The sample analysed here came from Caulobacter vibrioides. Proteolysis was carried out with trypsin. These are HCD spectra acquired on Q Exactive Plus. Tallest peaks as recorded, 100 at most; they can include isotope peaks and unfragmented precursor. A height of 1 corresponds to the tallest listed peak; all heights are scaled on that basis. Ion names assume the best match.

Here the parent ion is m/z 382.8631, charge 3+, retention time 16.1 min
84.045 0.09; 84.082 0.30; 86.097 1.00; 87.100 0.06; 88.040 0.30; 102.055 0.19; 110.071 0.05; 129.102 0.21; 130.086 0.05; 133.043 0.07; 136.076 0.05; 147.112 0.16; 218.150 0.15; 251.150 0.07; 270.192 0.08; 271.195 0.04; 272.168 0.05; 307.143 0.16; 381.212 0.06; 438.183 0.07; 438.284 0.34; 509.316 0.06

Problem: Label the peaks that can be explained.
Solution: y1 +K (147.112); y2 +C(cam) (307.143); y3 +M (438.183); b2 +RL (270.192); b4 +PA (438.284); b5 +A (509.316); y1-18 (129.102); y1-17 (130.086); imm E-18 (84.045); imm K-17 (84.082); imm L/I (86.097); imm E (102.055); imm C(cam) (133.043); imm L/I iso1 (87.100)

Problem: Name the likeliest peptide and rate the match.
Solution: RLPAAEAMC(cam)K [high, 99%]

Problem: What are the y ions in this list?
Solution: y1, y2 and y3.

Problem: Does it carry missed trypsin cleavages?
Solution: The chain stayed uncut after R1, which makes 1.